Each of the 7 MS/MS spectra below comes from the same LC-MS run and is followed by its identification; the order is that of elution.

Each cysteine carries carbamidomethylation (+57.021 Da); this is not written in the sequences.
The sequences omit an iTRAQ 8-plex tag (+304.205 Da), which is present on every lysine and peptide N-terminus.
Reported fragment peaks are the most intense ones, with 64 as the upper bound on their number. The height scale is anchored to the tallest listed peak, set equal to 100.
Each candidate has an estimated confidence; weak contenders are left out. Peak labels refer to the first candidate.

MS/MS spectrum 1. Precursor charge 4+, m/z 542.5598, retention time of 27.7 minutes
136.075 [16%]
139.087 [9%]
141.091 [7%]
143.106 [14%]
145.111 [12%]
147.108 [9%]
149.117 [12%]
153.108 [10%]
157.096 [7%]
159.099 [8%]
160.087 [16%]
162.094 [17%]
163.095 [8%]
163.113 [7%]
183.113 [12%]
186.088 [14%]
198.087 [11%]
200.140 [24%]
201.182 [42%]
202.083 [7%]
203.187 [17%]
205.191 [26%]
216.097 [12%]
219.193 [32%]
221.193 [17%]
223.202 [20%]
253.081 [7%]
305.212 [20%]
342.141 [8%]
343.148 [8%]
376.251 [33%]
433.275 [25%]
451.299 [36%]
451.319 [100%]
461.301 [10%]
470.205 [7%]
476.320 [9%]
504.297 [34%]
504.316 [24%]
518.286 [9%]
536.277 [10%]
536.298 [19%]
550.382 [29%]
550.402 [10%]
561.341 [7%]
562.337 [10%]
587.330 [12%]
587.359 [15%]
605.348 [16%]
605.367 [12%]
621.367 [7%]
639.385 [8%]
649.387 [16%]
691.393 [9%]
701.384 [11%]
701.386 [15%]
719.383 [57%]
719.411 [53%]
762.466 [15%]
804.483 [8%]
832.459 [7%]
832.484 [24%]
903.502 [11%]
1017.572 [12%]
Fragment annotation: y1 = 451.319; b5 = 719.411; b1 = 376.251; y2 = 550.382; b2 = 433.275; b6 = 832.484; b3 = 504.316; intact tag = 305.212; b4 = 605.348; b5-H2O = 701.386; y4-NH3 = 762.466; int. GGT = 216.097; b8 = 1017.572; b7 = 903.502; int. GGT-H2O = 198.087; a3 = 476.320; y14++ = 832.459; int. GSG = 202.083
Sequences that fit:
#1 AGATNLANIGSGGTQVK, probability 0.99
Modified residues: only the fixed ones
Theoretical neutral mass: 2166.2218 Da
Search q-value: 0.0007
Protein's organism: Felis catus
Precursor neutral mass: 2166.210 Da

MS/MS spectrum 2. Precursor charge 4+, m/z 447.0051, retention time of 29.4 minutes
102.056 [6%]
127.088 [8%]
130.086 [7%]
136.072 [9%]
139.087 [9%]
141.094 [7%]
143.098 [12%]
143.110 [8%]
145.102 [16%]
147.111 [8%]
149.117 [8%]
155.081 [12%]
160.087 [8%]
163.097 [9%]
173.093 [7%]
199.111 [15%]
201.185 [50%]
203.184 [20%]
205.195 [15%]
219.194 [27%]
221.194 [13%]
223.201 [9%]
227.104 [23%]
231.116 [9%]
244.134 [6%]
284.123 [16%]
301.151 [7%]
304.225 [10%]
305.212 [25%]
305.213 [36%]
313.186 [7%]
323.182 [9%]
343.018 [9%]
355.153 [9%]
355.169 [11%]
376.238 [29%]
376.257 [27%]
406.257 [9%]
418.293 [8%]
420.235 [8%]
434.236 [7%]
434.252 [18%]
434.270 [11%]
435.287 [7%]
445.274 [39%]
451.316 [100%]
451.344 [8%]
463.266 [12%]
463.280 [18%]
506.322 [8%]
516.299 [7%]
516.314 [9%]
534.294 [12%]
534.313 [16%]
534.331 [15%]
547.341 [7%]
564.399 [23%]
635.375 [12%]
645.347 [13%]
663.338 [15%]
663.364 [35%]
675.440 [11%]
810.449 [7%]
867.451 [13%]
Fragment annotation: y1 = 451.316; b2-H2O = 445.274; b4 = 663.364; intact tag = 305.212; y2 = 564.399; b2 = 463.280; b3 = 534.313; int. GPE = 284.123; b6 = 867.451; b4-H2O = 645.347; y3-NH3 = 675.440; b3-H2O = 516.314; a3 = 506.322; a2 = 435.287
Sequences that fit:
#1 ASAEFGPEQLK, probability 0.99
Modified residues: only the fixed ones
Theoretical neutral mass: 1783.9930 Da
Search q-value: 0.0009
Protein's organism: Felis catus
Precursor neutral mass: 1783.991 Da

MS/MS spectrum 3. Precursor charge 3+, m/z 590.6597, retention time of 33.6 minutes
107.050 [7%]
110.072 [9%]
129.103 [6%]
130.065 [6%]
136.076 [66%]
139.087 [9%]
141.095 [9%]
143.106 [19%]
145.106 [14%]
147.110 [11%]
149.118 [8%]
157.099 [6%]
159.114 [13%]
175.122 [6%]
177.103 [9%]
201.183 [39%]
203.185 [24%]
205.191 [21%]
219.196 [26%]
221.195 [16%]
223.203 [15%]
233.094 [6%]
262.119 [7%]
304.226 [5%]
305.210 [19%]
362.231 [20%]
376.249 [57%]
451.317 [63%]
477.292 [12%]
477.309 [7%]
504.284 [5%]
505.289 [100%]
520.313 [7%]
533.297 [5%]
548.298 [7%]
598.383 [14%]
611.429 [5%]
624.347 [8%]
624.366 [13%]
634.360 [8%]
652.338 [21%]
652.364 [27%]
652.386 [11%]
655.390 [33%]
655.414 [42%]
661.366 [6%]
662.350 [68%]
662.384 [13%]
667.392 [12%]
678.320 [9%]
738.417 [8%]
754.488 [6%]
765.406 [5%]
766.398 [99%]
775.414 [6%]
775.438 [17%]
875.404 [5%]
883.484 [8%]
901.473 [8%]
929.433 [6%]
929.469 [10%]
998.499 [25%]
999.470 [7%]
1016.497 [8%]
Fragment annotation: b2 = 505.289; b4 = 766.398; immonium Y = 136.076; y1 = 451.317; b1 = 376.249; y3 = 655.414; b3 = 652.364; b6-H2O = 998.499; intact tag = 305.210; y2 = 598.383; a3 = 624.366; a2 = 477.292; b5 = 929.469; b6 = 1016.497; a5 = 901.473; b3-H2O = 634.360; y8-H2O++ = 624.347; b6-NH3 = 999.470; int. FN = 262.119; y4 = 754.488
Sequences that fit:
#1 AEFNYSVGFK, probability 0.99
Modified residues: only the fixed ones
Theoretical neutral mass: 1768.9609 Da
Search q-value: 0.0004
Protein's organism: Felis catus
Precursor neutral mass: 1768.957 Da

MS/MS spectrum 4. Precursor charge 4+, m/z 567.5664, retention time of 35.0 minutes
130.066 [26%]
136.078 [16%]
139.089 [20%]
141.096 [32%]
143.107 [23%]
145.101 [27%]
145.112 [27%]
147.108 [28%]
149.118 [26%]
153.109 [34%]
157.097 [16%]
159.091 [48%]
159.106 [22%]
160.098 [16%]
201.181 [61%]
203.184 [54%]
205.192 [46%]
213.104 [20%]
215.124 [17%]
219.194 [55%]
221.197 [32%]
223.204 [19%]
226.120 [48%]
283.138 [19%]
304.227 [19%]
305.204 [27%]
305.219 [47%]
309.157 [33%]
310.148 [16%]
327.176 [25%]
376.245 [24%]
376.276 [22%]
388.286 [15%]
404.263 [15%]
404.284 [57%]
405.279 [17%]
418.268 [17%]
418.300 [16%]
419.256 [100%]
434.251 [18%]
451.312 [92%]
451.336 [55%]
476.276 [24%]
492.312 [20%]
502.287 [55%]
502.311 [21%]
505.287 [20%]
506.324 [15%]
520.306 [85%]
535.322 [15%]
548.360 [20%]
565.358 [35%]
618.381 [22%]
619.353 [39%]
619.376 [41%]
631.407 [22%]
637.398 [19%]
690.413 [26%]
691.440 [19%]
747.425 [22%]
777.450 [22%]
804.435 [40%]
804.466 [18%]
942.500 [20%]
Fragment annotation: b1 = 419.256; y1 = 451.312; b2 = 520.306; b2-H2O = 502.287; b3 = 619.376; y2 = 565.358; b4 = 690.413; a2 = 492.312; b5 = 804.466
Sequences that fit:
#1 NTVANSPQTLLAGMNK, probability 0.90
Modified residues: only the fixed ones
Theoretical neutral mass: 2266.2565 Da
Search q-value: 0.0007
Protein's organism: Felis catus
Precursor neutral mass: 2266.236 Da

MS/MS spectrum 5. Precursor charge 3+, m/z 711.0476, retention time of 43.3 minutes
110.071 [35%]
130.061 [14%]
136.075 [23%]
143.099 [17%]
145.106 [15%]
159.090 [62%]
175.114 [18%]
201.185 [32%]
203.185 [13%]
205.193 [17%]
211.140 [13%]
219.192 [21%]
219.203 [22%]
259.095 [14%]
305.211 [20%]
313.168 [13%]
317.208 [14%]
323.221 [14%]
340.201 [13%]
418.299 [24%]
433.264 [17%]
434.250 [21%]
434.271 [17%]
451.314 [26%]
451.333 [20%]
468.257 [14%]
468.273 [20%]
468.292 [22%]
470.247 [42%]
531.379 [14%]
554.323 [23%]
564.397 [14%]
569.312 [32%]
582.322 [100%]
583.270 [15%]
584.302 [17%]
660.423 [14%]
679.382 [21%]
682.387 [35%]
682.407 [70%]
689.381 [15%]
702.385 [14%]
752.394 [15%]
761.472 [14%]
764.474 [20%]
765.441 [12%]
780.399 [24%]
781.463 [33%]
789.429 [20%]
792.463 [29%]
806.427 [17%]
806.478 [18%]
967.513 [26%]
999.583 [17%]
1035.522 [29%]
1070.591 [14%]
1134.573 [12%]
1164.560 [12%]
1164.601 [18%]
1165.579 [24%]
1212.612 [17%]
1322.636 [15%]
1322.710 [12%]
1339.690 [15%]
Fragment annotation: b2 = 582.322; y6 = 682.407; immonium W = 159.090; y4 = 470.247; immonium H = 110.071; y7 = 781.463; y5 = 569.312; b6 = 1035.522; b4 = 792.463; a2 = 554.323; immonium Y = 136.075; b3 = 679.382; b1 = 468.273; intact tag = 305.211; b7 = 1164.601; y11 = 1339.690; y11-NH3 = 1322.636
Sequences that fit:
#1 YNPLQDEWVLVSAHR, probability 0.99
Modified residues: only the fixed ones
Theoretical neutral mass: 2130.1165 Da
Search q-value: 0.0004
Protein's organism: Felis catus
Precursor neutral mass: 2130.121 Da

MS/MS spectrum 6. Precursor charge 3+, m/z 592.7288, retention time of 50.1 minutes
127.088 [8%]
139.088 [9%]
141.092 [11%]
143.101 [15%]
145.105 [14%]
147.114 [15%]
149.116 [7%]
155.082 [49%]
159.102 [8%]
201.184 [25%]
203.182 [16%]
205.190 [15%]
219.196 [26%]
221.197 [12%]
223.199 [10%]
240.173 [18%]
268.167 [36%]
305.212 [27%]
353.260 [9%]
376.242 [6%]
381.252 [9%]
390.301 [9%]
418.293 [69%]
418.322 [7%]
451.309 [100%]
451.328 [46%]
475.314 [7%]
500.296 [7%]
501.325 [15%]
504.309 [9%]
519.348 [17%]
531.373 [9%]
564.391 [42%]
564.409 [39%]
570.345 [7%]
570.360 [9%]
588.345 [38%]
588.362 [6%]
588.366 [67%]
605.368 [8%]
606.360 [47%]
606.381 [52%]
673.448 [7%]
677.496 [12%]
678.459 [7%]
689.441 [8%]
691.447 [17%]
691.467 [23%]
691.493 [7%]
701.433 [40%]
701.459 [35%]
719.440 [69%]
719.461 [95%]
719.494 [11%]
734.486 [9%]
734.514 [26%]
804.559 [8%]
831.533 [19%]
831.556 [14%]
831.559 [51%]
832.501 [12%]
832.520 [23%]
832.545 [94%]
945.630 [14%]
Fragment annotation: b4 = 719.461; b5 = 832.545; b1 = 418.293; b3-H2O = 588.366; b3 = 606.381; y5 = 831.559; y2 = 564.409; int. LPG = 268.167; b4-H2O = 701.459; intact tag = 305.212; y4 = 734.514; a4 = 691.467; b2 = 519.348; b2-H2O = 501.325; b6 = 945.630; y3 = 677.496; int. ILPG = 381.252; a1 = 390.301
Sequences that fit:
#1 ITSLILPGIIK, probability 0.99
Modified residues: only the fixed ones
Theoretical neutral mass: 1775.1746 Da
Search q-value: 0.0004
Protein's organism: Felis catus
Precursor neutral mass: 1775.165 Da

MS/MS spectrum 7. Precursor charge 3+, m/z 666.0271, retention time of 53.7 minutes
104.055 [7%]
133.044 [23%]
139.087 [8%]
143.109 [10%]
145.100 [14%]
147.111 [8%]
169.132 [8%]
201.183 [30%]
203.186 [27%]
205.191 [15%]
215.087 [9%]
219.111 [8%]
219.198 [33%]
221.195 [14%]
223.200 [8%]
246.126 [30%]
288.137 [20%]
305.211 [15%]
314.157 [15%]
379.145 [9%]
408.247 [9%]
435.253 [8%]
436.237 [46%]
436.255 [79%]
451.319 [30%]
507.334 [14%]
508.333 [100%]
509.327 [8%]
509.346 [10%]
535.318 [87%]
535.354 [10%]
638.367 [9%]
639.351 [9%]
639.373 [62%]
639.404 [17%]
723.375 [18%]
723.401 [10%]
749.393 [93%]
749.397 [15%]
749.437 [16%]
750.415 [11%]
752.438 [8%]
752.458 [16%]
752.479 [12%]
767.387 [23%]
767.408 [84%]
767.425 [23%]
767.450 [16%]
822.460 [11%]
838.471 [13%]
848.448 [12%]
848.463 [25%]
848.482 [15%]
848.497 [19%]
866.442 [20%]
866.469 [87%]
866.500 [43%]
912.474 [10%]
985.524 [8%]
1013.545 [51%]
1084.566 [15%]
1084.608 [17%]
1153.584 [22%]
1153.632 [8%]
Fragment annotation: y2 = 508.333; b2 = 535.318; b5 = 866.469; b4 = 767.408; b1 = 436.255; y3 = 639.373; b6 = 1013.545; y1 = 451.319; b5-H2O = 848.463; y4 = 752.458; intact tag = 305.211; b4-H2O = 749.397; b7 = 1084.566; a2 = 507.334; a5 = 838.471; y5 = 912.474; a3 = 638.367; a1 = 408.247; int. FA = 219.111; immonium M = 104.055
Sequences that fit:
#1 MVMTVFACLMGK, probability 0.99
Modified residues: only the fixed ones
Theoretical neutral mass: 1995.0639 Da
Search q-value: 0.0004
Precursor neutral mass: 1995.059 Da

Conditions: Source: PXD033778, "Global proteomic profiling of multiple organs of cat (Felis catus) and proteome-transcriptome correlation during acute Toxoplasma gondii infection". The biological source of the sample is Felis catus. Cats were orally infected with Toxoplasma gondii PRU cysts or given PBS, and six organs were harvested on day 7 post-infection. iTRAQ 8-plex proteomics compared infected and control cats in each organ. Sample conditions: time: 7 days post-infection. Digestion was done with trypsin. The experiment used TripleTOF 5600 as its mass spectrometer.